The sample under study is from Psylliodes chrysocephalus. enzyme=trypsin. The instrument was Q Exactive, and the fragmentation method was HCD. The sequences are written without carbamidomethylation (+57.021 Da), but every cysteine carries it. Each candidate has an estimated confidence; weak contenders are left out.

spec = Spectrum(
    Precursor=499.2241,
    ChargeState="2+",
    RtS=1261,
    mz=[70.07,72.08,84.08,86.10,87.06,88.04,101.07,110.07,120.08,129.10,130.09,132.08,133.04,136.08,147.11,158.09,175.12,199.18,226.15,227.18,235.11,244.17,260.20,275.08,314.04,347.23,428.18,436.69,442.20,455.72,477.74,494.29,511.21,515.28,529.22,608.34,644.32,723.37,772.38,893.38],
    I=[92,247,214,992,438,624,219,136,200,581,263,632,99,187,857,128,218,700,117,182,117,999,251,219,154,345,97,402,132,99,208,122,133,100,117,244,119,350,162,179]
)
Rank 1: NCDNFSIK [firm, 99%]
Mods: only the fixed ones
Chemical formula: C41H64N12O15S
Bonds covered: 7 of 7
Protein: Cytoplasmic aconitate hydratase (PSYICH_LOCUS13773, A0A9P0DBD9)
Organism: Psylliodes chrysocephalus
Neutral mass: 996.434 Da
Order taken from the database: none
Interpreted peaks:
imm K-NH3 84.08
imm L/I 86.10
a1 87.06
imm D 88.04
imm F 120.08
y1-H2O 129.10
y1-NH3 130.09
imm C(cam) 133.04
y1 147.11
y2 260.20
b2 275.08
y3 347.23
y7++ 442.20
y4 494.29
y5 608.34
y6 723.37